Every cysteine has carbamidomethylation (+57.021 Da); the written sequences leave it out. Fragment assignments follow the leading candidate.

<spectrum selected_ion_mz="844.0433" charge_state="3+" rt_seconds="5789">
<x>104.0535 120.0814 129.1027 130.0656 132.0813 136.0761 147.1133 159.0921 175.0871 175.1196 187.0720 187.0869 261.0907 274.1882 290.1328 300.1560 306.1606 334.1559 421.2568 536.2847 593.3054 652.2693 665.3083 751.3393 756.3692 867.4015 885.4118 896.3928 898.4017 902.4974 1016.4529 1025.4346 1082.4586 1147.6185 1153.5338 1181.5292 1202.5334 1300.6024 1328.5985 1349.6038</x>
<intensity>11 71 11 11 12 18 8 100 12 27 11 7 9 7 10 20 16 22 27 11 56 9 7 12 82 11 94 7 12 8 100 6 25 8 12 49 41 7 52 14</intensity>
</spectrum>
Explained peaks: y1 +R (175.1196); y2 +V (274.1882); y3 +F (421.2568); y4 +D (536.2847); y5 +G (593.3054); y6 +Y (756.3692); y7 +E (885.4118); y8 +M (1016.4529); y9 +W (1202.5334); y10 +F (1349.6038); b2 +GE (187.0720); b3 +L (300.1560); b6 +MPH (665.3083); b9 +GSS (896.3928); b10 +E (1025.4346); b11 +G (1082.4586); b12 +V (1181.5292); b13 +F (1328.5985); y7-H2O (867.4015); a12 (1153.5338); a13 (1300.6024); internal ME (261.0907); internal FW-CO (306.1606); internal FW (334.1559); immonium M (104.0535); immonium F (120.0814); immonium Y (136.0761); immonium W (159.0921)
Proposed peptide: GELMPHGSSEGVFWMEYGDFVR (confidence 99%)
Modifications: none | Calculated mass: 2529.1093 Da | Precursor error: -0.5 ppm | Backbone bonds with an ion: 16 of 21 | From protein: Calpain-15 (CAPN15, O75808) | Residues whose order the peaks leave open: G1-E2, M4-H6, G7-S9

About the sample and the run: The biological material was derived from Homo sapiens. Sample conditions: material: bladder tissue; method: LC-MS/MS, Q Exactive HF. The protein sample was treated with trypsin for digestion. Fragmentation | HCD.